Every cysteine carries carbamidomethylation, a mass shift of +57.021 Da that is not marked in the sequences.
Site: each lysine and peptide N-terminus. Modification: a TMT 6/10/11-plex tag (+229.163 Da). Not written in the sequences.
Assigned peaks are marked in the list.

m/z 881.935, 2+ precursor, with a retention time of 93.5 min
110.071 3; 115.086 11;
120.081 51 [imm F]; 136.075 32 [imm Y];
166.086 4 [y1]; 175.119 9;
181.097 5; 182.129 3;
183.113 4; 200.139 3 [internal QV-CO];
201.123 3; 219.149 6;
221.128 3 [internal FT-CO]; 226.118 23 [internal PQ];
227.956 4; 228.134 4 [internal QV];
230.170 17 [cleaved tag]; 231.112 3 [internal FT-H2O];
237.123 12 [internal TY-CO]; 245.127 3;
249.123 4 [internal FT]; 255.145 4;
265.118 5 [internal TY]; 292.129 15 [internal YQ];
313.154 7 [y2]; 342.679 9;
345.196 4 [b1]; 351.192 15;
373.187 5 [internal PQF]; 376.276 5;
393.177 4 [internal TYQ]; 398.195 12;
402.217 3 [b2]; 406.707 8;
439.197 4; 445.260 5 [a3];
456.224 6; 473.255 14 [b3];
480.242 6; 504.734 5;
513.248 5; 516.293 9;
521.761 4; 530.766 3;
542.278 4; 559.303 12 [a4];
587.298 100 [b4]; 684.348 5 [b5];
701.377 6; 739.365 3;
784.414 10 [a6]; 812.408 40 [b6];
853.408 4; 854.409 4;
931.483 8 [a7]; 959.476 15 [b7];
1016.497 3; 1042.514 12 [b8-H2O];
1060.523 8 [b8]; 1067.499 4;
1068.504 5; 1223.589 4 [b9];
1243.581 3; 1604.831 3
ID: DGANPQFTYQVFF (0.99)
Elemental formula: C81[13C]4H116N17[15N]O23; Matched intensity: 70%; Bonds covered: 11 of 12; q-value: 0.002; From protein: Myosin-VIIa (ck, Q9V3Z6); Residues: 1934-1946; Taxon: Drosophila melanogaster; Measured neutral mass: 1761.855 Da; Peptide ends: one end was not made by the enzyme; Order not fixed by the main ion series: Q10-V11

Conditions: The specimen is from Drosophila melanogaster. 18-24 h embryos lysed in NP40 buffer; anti-HA magnetic bead IP; methanol/chloroform precipitation, trypsin digestion, TMT10plex labelling, pooled; MudPIT (C18/SCX) nanoLC-MS/MS with data-dependent HCD on Orbitrap. The sample: material: embryos; time: 18-24 h after egg laying; extract: anti-HA immunoprecipitation; mixed conditions: BRWD3-HA IP and Oregon-R control IP, 3 replicates each. The sample was digested using trypsin. The peptide ions were fragmented by HCD; the mass spectrometer was Orbitrap Fusion.